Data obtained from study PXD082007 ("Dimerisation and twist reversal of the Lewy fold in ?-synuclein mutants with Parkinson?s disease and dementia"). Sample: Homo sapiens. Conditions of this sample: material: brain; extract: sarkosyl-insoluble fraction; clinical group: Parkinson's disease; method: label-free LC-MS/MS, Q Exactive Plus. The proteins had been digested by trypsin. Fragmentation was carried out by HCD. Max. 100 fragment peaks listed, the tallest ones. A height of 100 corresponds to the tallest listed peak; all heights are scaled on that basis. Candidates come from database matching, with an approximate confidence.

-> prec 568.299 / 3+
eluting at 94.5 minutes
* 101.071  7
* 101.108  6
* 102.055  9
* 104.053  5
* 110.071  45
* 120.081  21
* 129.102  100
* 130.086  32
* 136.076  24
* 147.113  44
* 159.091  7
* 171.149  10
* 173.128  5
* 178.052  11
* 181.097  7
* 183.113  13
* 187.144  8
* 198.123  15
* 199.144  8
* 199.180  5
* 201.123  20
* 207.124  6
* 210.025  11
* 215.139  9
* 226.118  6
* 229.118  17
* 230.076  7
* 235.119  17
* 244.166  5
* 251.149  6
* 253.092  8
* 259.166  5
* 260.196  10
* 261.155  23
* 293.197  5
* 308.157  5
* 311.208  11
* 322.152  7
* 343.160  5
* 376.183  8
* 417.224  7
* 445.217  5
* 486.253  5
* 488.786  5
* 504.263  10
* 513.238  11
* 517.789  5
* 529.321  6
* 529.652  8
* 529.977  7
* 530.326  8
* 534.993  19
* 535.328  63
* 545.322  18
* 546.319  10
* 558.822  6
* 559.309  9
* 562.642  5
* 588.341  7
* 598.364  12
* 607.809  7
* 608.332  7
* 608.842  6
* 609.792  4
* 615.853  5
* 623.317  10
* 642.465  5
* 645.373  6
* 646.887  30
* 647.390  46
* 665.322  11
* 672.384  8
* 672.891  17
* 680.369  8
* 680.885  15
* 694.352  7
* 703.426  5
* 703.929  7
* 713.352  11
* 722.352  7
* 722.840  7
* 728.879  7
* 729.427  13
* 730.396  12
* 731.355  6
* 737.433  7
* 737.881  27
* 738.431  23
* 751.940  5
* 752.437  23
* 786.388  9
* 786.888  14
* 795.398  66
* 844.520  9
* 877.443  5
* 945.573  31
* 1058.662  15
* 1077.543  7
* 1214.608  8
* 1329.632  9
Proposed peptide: IDDTIRYLSLHDNK (firm, 99%)
Molecular formula: C74H119N21O25 | Calculated monoisotopic mass: 1701.8686 Da | Taxon: Homo sapiens | Precursor neutral mass: 1701.875 Da
Fragment annotation:
mz,ion
101.11,imm. K
110.07,imm. H
129.10,y1-H2O+
130.09,y1-NH3+
136.08,imm. Y
147.11,y1+
201.12,a2+
229.12,b2+
261.16,y2+
376.18,y3+
486.25,y8-H2O++
513.24,y4+
680.37,y11++
713.35,y6+
728.88,y12-H2O++
737.88,y12++
786.39,y13-H2O++
786.89,y13-NH3++
795.40,y13++
877.44,b7+
1077.54,b9+